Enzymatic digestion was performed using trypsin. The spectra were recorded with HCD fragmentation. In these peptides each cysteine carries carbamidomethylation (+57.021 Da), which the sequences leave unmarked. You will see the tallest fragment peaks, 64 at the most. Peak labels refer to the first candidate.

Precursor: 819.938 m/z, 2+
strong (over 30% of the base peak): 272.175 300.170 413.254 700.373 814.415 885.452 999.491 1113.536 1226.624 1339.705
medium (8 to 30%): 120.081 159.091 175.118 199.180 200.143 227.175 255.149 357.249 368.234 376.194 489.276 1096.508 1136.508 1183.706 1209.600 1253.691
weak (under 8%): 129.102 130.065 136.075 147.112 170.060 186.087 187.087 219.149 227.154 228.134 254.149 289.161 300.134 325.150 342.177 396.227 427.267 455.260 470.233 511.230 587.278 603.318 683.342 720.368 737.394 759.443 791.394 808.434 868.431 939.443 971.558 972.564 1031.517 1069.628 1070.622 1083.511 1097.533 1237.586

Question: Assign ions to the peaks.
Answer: imm. W = 159.091, y1 = 175.118, int NA = 186.087, int LL-CO = 199.180, int LL = 227.175, int LN = 228.134, a2 = 272.175, y2 = 289.161, b2 = 300.170, int LNN = 342.177, y3 = 376.194, b3 = 413.254, int LLNN = 455.260, y4 = 489.276, y5 = 603.318, y6-NH3 = 683.342, y6 = 700.373, b6-NH3 = 737.394, b7-NH3 = 808.434, y7 = 814.415, y8-NH3 = 868.431, y8 = 885.452, y9 = 999.491, y10-NH3 = 1096.508, y10 = 1113.536, y11-NH3 = 1209.600, y11 = 1226.624, y12 = 1339.705

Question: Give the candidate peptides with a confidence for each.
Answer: WLLLNNANPNLSNR, 0.99

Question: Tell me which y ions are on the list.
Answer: y1, y2, y3, y4, y5, y6, y7, y8, y9, y10, y11 and y12.

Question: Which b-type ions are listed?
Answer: b2 and b3.